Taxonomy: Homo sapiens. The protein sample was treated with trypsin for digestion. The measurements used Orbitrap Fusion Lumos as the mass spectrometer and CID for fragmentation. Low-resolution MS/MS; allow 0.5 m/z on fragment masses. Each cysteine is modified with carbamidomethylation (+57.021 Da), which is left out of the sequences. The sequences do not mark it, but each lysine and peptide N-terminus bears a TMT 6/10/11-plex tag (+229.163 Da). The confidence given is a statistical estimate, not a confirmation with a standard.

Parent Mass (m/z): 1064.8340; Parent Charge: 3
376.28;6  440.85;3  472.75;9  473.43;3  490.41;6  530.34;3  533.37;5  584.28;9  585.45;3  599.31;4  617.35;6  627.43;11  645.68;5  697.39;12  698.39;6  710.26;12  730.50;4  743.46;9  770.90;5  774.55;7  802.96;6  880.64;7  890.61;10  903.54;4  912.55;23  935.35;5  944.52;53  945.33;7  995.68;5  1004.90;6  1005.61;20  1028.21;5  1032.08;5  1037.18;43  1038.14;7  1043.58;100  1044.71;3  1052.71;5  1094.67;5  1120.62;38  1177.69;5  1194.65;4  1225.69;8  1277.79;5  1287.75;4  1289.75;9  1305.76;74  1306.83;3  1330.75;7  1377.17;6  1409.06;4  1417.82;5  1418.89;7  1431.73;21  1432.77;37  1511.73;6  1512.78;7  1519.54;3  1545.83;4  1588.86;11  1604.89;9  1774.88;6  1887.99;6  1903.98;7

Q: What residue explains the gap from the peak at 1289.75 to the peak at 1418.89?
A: Peak-to-peak difference 129.14; matches glutamate (E), residue mass 129.04.

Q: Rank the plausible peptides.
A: {"ESSPLFDDGQPWGEETEDGIM(+15.99)HNK": "99%"}

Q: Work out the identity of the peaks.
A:
376.28  y(1)
472.75  y(6)++
473.43  y(2)-NH3
490.41  y(2)
533.37  b(3)
627.43  y(3)
710.26  y(10)++
743.46  b(5)
774.55  y(4)
802.96  y(12)++
890.61  b(6)
944.52  y(14)++ or y(6)
1005.61  b(7)
1028.21  y(16)-H2O++
1037.18  y(16)++
1094.67  y(17)++
1120.62  b(8)
1177.69  b(9)
1225.69  y(19)++
1287.75  b(10)-H2O
1289.75  y(9)
1305.76  b(10)
1306.83  b(10) isotope
1330.75  y(21)++
1417.82  y(23)++
1418.89  y(10)
1588.86  b(12)
1604.89  y(12)
1774.88  b(14)
1887.99  y(14)
1903.98  b(15)

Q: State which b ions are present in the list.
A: b3, b5, b6, b7, b8, b9, b10, b12, b14 and b15.

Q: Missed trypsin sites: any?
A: None present.

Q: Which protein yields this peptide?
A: Kinetochore protein NDC80 homolog (NDC80, O14777), residues 200 to 223.

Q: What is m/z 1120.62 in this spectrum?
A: You are looking at b(8) at m/z 1120.62, which corresponds to the first 8 residues (ESSPLFDD), charge 1+.